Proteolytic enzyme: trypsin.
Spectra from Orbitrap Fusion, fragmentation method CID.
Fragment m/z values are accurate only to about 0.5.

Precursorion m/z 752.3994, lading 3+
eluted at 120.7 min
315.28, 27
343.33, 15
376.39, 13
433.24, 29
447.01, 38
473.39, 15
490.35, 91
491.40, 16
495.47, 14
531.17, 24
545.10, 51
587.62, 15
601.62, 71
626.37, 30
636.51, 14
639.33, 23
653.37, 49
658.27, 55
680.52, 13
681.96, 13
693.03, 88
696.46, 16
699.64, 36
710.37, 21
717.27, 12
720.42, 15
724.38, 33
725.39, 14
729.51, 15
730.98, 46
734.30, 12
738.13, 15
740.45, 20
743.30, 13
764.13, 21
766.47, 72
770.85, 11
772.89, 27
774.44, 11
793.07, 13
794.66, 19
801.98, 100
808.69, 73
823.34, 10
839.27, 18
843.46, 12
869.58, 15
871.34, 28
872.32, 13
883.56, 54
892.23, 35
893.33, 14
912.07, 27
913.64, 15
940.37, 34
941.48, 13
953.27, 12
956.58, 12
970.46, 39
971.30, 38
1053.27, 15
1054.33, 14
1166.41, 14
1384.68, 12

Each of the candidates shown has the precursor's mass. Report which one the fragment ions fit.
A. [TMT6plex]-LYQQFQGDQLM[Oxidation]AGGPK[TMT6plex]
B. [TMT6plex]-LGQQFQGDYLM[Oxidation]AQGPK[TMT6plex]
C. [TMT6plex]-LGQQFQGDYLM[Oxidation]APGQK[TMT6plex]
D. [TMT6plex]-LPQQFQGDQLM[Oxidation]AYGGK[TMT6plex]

Choice D, [TMT6plex]-LPQQFQGDQLM[Oxidation]AYGGK[TMT6plex]. Matched b and y fragment ions: 6 for A, 7 for B, 6 for C and 12 for D.

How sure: secure
Peak annotations:
315.28,a1
343.33,b1
433.24,y2
490.35,y3
491.40,y3+i
636.51,b9(2+)
653.37,y4
693.03,b10(2+)
696.46,b4
724.38,y5
725.39,y5+i
766.47,b11(2+)
793.07,b12-18(2+)
801.98,b12(2+)
843.46,b5
871.34,y6
872.32,y6+i
883.56,b13(2+)
912.07,b14(2+)
940.37,b15(2+)
1384.68,b10